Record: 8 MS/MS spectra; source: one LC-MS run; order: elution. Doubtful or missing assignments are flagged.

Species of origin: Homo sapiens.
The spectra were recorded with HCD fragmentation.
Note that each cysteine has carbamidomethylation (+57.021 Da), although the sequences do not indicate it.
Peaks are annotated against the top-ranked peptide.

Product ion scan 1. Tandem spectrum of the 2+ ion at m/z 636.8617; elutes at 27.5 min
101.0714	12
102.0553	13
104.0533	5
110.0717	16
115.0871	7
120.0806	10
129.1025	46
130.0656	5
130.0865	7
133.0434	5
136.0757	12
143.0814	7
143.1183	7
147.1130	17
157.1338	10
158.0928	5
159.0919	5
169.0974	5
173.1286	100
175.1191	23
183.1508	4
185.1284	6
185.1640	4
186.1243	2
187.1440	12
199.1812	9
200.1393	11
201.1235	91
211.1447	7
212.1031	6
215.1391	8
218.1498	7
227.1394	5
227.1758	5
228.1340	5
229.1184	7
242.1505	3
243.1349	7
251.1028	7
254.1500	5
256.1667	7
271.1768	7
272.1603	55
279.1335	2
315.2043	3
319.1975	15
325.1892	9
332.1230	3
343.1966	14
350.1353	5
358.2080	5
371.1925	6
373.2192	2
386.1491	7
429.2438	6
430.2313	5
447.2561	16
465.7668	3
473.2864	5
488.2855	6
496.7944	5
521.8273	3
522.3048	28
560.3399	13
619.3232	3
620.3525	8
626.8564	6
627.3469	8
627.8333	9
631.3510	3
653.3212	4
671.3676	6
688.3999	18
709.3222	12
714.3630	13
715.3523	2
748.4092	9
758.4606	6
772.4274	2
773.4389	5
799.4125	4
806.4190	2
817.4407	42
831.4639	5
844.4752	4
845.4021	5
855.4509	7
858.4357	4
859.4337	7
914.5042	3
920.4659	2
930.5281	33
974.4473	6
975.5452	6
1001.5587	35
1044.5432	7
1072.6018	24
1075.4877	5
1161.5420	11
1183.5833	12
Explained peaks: 147.11 (y1 +K) | 218.15 (y2 +A) | 319.20 (y3 +T) | 447.26 (y4 +Q) | 560.34 (y5 +I) | 688.40 (y6 +Q) | 817.44 (y7 +E) | 930.53 (y8 +L) | 465.77 (y8^2) | 1001.56 (y9 +A) | 1072.60 (y10 +A) | 201.12 (b2 +SL) | 272.16 (b3 +A) | 343.20 (b4 +A) | 129.10 (y1-H2O) | 130.09 (y1-NH3) | 200.14 (y2-H2O) | 429.24 (y4-H2O) | 430.23 (y4-NH3) | 671.37 (y6-NH3) | 254.15 (b3-H2O) | 325.19 (b4-H2O) | 173.13 (a2) | 315.20 (a4) | 115.09 (int. AA-CO) | 143.08 (int. AA) | 157.13 (int. LA-CO) | 185.13 (int. LA) | 215.14 (int. LE-CO) | 242.15 (int. QI) | 243.13 (int. LE) | 256.17 (int. LAA) | 371.19 (int. LEQ) | 101.07 (imm Q) | 102.06 (imm E)
Call: SLAALEQIQTAK
Est. probability: 0.99
Competing matches: none
Elemental formula: C55H97N15O19
Monoisotopic mass: 1271.7085 Da
Source protein: GRIP1-associated protein 1 (GRIPAP1, Q4V328)
Position in protein: 341-352
Organism: Homo sapiens

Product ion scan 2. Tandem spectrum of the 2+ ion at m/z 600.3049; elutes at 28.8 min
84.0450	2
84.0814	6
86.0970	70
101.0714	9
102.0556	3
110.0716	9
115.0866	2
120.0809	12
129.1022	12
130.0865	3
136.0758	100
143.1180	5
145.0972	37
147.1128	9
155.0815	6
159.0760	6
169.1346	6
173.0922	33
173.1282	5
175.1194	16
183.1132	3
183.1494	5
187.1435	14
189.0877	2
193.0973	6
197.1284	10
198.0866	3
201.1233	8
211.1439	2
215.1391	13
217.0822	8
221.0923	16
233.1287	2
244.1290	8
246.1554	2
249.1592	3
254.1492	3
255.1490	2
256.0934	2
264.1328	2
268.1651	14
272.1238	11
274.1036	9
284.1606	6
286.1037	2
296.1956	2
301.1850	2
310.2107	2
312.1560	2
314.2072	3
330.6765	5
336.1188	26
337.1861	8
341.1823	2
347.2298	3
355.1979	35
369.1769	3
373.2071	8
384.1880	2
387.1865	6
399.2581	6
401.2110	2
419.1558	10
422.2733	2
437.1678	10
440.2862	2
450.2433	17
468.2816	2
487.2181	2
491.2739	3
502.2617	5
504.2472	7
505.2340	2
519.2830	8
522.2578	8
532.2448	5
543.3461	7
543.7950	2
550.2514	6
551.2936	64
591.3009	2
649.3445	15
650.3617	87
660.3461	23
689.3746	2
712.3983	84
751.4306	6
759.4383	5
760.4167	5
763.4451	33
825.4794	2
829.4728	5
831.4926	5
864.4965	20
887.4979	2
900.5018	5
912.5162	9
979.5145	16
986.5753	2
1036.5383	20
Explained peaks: 175.12 (y1 +R) | 246.16 (y2 +A) | 450.24 (y4 +GF) | 551.29 (y5 +T) | 650.36 (y6 +V) | 763.45 (y7 +L) | 864.50 (y8 +T) | 979.51 (y9 +D) | 1036.54 (y10 +G) | 221.09 (b2 +YG) | 336.12 (b3 +D) | 437.17 (b4 +T) | 550.25 (b5 +L) | 419.16 (b4-H2O) | 532.24 (b5-H2O) | 193.10 (a2) | 522.26 (a5) | 591.30 (prec-H2O^2) | 159.08 (int. TG) | 173.13 (int. VT-CO) | 183.11 (int. VT-H2O) | 187.14 (int. TL-CO) | 189.09 (int. DT-CO) | 197.13 (int. TL-H2O) | 201.12 (int. VT) | 215.14 (int. TL) | 217.08 (int. DT) | 256.09 (int. GDT-H2O) | 274.10 (int. GDT) | 296.20 (int. TLV-H2O) | 314.21 (int. TLV) | 387.19 (int. GDTL) | 86.10 (imm L/I) | 120.08 (imm F) | 136.08 (imm Y)
Call: YGDTLVTGFAR
Est. probability: 0.99
Competing matches: none
Elemental formula: C54H82N14O17
Monoisotopic mass: 1198.5982 Da
Source protein: Methylcrotonoyl-CoA carboxylase beta chain, mitochondrial (MCCC2, Q9HCC0)
Position in protein: 351-361
Organism: Homo sapiens

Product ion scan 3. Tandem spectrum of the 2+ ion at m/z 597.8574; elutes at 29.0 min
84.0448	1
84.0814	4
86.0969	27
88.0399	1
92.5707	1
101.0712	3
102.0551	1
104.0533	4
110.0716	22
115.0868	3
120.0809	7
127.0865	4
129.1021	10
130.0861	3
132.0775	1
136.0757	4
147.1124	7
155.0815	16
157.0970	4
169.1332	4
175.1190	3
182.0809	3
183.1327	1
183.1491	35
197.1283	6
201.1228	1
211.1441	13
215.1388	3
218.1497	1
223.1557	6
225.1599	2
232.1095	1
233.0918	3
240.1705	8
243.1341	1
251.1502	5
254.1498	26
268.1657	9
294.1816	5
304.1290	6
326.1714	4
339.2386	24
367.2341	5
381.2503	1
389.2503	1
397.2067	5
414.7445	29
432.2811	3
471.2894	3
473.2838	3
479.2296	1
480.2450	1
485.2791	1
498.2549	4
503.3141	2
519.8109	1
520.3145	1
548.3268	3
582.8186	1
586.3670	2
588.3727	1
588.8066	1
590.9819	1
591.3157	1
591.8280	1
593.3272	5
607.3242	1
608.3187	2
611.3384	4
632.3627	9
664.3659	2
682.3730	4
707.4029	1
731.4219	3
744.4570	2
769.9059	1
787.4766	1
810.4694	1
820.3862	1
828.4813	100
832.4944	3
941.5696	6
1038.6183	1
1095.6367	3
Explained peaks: 147.11 (y1 +K) | 218.15 (y2 +A) | 432.28 (y4 +TL) | 503.31 (y5 +A) | 632.36 (y6 +E) | 731.42 (y7 +V) | 828.48 (y8 +P) | 414.74 (y8^2) | 941.57 (y9 +L) | 471.29 (y9^2) | 1038.62 (y10 +P) | 519.81 (y10^2) | 1095.64 (y11 +G) | 548.33 (y11^2) | 157.10 (b2 +VG) | 254.15 (b3 +P) | 367.23 (b4 +L) | 130.09 (y1-NH3) | 201.12 (y2-NH3) | 810.47 (y8-H2O) | 129.10 (a2) | 339.24 (a4) | 127.09 (int. GP-CO) | 155.08 (int. GP) | 169.13 (int. PV-CO) | 183.15 (int. PL-CO) | 197.13 (int. PV) | 211.14 (int. PL) | 215.14 (int. TL) | 268.17 (int. GPL) | 326.17 (int. PVE) | 397.21 (int. PVEA) | 498.25 (int. PVEAT) | 611.34 (int. PVEATL) | 84.04 (imm E-H2O) | 84.08 (imm K-NH3) | 86.10 (imm L/I) | 102.06 (imm E) | 520.31 (y10^2+i)
Call: VGPLPVEATLAK
Est. probability: 0.99
Competing matches: none
Elemental formula: C55H95N13O16
Monoisotopic mass: 1193.7020 Da
Source protein: Peptidylprolyl isomerase domain and WD repeat-containing protein 1 (PPWD1, Q96BP3)
Position in protein: 51-62
Organism: Homo sapiens

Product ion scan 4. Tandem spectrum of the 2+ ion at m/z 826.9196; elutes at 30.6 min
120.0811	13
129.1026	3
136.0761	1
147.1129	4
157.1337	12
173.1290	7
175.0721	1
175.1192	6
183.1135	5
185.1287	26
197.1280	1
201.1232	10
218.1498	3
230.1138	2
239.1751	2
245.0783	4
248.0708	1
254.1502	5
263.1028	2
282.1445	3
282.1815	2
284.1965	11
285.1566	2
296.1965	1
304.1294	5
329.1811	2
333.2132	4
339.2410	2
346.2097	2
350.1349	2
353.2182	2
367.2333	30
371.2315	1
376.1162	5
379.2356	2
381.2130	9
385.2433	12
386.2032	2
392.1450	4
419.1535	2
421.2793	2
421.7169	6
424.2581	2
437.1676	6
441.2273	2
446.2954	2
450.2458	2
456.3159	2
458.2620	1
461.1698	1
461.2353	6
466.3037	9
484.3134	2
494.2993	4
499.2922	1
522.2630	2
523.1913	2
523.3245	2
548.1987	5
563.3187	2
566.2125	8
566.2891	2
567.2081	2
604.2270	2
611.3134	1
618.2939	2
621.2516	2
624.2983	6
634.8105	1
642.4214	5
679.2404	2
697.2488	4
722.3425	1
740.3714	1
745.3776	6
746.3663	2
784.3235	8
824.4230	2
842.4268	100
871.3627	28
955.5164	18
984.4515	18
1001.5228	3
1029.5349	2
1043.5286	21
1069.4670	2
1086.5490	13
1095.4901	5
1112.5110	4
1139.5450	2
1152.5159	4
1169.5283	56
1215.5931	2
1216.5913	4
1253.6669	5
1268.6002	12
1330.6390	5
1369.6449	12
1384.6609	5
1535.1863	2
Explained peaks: 147.11 (y1 +K) | 218.15 (y2 +A) | 346.21 (y3 +Q) | 461.24 (y4 +D) | 624.30 (y5 +Y) | 784.32 (y6 +C) | 871.36 (y7 +S) | 984.45 (y8 +L) | 1112.51 (y9 +Q) | 1169.53 (y10 +G) | 1268.60 (y11 +V) | 634.81 (y11^2) | 1369.64 (y12 +T) | 185.13 (b2 +AL) | 284.20 (b3 +V) | 385.24 (b4 +T) | 484.31 (b5 +V) | 1029.53 (b10) | 129.10 (y1-H2O) | 201.12 (y2-NH3) | 329.18 (y3-NH3) | 1095.49 (y9-NH3) | 1152.52 (y10-NH3) | 367.23 (b4-H2O) | 466.30 (b5-H2O) | 523.32 (b6-H2O) | 157.13 (a2) | 456.32 (a5) | 248.07 (int. SC) | 285.16 (int. VGQ) | 386.20 (int. TVGQ) | 136.08 (imm Y)
Call: ALVTVGQLSCYDQAK
Est. probability: 0.99
Competing matches: none
Elemental formula: C71H117N19O24S
Monoisotopic mass: 1651.8240 Da
Source protein: Mitochondrial dicarboxylate carrier (SLC25A10, Q9UBX3)
Position in protein: 172-186
Organism: Homo sapiens

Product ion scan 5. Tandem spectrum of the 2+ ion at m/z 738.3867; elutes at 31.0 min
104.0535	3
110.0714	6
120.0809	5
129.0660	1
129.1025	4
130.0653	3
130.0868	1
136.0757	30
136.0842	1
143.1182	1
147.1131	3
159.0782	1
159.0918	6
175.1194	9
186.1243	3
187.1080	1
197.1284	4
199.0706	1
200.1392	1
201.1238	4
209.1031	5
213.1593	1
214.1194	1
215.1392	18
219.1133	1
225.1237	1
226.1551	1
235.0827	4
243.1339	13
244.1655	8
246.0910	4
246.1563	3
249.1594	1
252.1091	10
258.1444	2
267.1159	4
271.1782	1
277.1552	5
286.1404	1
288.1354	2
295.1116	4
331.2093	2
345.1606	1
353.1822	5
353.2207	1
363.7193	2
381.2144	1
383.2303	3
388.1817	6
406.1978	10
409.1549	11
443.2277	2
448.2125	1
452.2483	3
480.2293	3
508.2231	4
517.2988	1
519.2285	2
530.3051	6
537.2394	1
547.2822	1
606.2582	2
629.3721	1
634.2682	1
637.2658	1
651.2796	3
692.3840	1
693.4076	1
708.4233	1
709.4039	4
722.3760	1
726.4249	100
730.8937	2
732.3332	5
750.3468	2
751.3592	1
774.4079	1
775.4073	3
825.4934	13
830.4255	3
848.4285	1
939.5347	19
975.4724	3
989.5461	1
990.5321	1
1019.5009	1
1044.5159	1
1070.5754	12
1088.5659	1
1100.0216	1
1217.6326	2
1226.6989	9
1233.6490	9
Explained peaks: 175.12 (y1 +R) | 331.21 (y3 +GV) | 530.31 (y6 +GAA) | 629.37 (y7 +V) | 726.42 (y8 +P) | 363.72 (y8^2) | 825.49 (y9 +V) | 939.53 (y10 +N) | 1070.58 (y11 +M) | 1233.65 (y12 +Y) | 243.13 (b2 +EI) | 406.20 (b3 +Y) | 537.24 (b4 +M) | 651.28 (b5 +N) | 750.35 (b6 +V) | 709.40 (y8-NH3) | 225.12 (b2-H2O) | 388.18 (b3-H2O) | 519.23 (b4-H2O) | 732.33 (b6-H2O) | 215.14 (a2) | 129.07 (int. GA) | 186.12 (int. NV-CO) | 197.13 (int. VP) | 214.12 (int. NV) | 246.09 (int. MN) | 249.16 (int. IY-CO) | 267.12 (int. YM-CO) | 277.16 (int. IY) | 295.11 (int. YM) | 345.16 (int. MNV) | 353.22 (int. VPVG) | 409.15 (int. YMN) | 508.22 (int. YMNV) | 104.05 (imm M) | 136.08 (imm Y)
Call: EIYMNVPVGAAGVR
Est. probability: 0.99
Competing matches: none
Elemental formula: C65H106N18O19S
Monoisotopic mass: 1474.7602 Da
Source protein: APOBEC1 complementation factor (A1CF, Q9NQ94)
Position in protein: 381-394
Organism: Homo sapiens

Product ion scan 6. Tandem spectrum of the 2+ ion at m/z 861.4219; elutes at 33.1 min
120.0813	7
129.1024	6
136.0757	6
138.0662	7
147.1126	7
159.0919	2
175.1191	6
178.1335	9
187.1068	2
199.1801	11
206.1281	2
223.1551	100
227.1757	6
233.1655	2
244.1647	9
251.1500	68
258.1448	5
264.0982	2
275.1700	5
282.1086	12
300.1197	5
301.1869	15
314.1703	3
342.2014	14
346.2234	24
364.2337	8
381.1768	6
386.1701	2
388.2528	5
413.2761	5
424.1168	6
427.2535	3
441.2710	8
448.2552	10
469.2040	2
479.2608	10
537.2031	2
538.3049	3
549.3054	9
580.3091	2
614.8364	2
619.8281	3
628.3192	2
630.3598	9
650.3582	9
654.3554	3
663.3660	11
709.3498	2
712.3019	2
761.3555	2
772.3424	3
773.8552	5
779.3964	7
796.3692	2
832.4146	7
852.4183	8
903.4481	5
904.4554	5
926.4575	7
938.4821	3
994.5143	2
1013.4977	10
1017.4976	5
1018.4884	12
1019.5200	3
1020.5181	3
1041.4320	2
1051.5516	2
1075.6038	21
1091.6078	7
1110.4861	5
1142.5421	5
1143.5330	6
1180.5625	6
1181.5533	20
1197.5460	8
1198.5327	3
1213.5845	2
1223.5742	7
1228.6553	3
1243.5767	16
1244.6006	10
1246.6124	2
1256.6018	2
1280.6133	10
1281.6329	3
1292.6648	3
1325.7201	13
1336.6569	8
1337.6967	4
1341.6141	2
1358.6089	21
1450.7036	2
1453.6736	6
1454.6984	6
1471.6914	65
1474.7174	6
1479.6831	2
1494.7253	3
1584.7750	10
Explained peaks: 147.11 (y1 +K) | 244.16 (y2 +P) | 301.19 (y3 +G) | 448.26 (y4 +F) | 549.31 (y5 +T) | 779.40 (y7 +ET) | 926.46 (y8 +F) | 1013.50 (y9 +S) | 1142.54 (y10 +E) | 1243.58 (y11 +T) | 1358.61 (y12 +D) | 1471.69 (y13 +L) | 1584.78 (y14 +I) | 251.15 (b2 +HI) | 364.23 (b3 +L) | 479.26 (b4 +D) | 580.31 (b5 +T) | 709.35 (b6 +E) | 129.10 (y1-H2O) | 1453.67 (y13-H2O) | 346.22 (b3-H2O) | 223.16 (a2) | 852.42 (prec-H2O^2) | 199.18 (int. IL-CO) | 227.18 (int. IL) | 342.20 (int. ILD) | 120.08 (imm F)
Call: HILDTESFETTFGPK
Est. probability: 0.99
Competing matches: none
Elemental formula: C78H116N18O26
Monoisotopic mass: 1720.8308 Da
Source protein: Nucleolar GTP-binding protein 2 (GNL2, Q13823)
Position in protein: 133-147
Organism: Homo sapiens

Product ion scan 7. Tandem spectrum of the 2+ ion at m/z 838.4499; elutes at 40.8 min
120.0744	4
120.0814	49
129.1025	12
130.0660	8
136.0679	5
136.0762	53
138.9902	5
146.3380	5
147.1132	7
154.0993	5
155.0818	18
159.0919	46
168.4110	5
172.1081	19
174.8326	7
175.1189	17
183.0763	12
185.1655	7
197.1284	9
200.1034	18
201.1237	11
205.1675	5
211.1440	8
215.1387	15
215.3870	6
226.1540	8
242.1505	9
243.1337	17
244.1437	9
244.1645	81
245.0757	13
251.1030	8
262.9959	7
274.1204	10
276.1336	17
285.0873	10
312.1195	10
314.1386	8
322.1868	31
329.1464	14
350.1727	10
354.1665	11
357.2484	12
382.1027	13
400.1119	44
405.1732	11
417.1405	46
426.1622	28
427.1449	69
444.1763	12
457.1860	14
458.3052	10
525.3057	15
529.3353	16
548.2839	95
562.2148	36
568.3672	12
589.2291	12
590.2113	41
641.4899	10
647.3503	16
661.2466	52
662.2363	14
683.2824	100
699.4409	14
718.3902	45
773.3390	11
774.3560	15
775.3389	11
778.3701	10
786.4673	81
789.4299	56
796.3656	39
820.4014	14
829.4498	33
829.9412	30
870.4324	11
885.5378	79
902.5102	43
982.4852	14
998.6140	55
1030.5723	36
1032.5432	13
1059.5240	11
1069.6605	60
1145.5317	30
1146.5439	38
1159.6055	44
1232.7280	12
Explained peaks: 147.11 (y1 +K) | 244.16 (y2 +P) | 357.25 (y3 +L) | 458.31 (y4 +T) | 529.34 (y5 +A) | 699.44 (y7 +AV) | 786.47 (y8 +S) | 885.54 (y9 +V) | 998.61 (y10 +L) | 1069.66 (y11 +A) | 1232.73 (y12 +Y) | 200.10 (b2 +QA) | 329.15 (b3 +E) | 444.18 (b4 +D) | 129.10 (y1-H2O) | 226.15 (y2-H2O) | 183.08 (b2-NH3) | 312.12 (b3-NH3) | 426.16 (b4-H2O) | 427.14 (b4-NH3) | 589.23 (b5-H2O) | 590.21 (b5-NH3) | 661.25 (b6-NH3) | 773.34 (b7-H2O) | 172.11 (a2) | 829.45 (prec-H2O^2) | 829.94 (prec-NH3^2) | 242.15 (int. AVA) | 136.08 (imm Y)
Call: QAEDYALVSAVATLPK
Est. probability: 0.99
Competing matches: none
Elemental formula: C75H122N18O25
Monoisotopic mass: 1674.8829 Da
Source protein: Methionine--tRNA ligase, mitochondrial (MARS2, Q96GW9)
Position in protein: 443-458
Organism: Homo sapiens

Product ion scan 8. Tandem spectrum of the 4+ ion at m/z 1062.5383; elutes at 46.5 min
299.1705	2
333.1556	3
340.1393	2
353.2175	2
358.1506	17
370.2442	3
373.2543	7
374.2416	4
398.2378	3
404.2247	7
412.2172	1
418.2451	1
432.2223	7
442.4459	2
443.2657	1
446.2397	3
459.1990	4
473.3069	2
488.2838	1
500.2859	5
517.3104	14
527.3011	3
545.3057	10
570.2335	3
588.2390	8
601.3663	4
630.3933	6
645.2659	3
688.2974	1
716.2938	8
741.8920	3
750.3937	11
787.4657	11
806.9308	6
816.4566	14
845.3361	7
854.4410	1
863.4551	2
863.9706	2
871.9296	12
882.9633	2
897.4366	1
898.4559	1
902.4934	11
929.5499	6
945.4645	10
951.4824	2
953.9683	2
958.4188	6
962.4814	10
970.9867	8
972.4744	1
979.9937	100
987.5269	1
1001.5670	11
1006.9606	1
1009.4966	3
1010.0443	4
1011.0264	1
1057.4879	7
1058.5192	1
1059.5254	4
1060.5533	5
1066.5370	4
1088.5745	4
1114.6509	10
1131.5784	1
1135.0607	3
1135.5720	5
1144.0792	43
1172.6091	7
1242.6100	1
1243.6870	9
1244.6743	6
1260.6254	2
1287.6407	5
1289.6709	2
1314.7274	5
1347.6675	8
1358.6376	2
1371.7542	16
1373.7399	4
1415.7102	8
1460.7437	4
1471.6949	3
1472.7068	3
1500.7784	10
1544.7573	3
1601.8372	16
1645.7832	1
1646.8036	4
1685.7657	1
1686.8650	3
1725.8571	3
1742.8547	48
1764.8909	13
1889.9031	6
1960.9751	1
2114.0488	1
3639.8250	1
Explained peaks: 404.22 (y3 +QTR) | 517.31 (y4 +L) | 630.39 (y5 +L) | 816.46 (y7 +GE) | 929.55 (y8 +I) | 1172.61 (y10 +NE) | 1287.64 (y11 +D) | 1415.71 (y12 +Q) | 1544.76 (y13 +E) | 1645.78 (y14 +T) | 1742.85 (y15 +P) | 871.93 (y15^2) | 1889.90 (y16 +F) | 945.46 (y16^2) | 1960.98 (y17 +A) | 1009.50 (y18^2 +G) | 1144.08 (y21^2 +VGI) | 1601.84 (b15) | 500.29 (y4-NH3) | 972.47 (y17-NH3^2) | 2114.05 (y19-NH3) | 1135.06 (y21-H2O^2) | 1135.57 (y21-NH3^2) | 299.17 (int. GIGA)
Call: PPQNVGEVYGVVKAYTTRVGIGAFPTEQDNEIGELLQTR isolated at M+1
Est. probability: 0.70
Competing matches: PPQN[+0.9840]VGEVYGVVKAYTTRVGIGAFPTEQDNEIGELLQTR, 0.15; PPQ[+0.9840]NVGEVYGVVKAYTTRVGIGAFPTEQDNEIGELLQTR, 0.05
Source protein: Adenylosuccinate synthetase isozyme 2 (ADSS2, P30520)
Position in protein: 286-324
Organism: Homo sapiens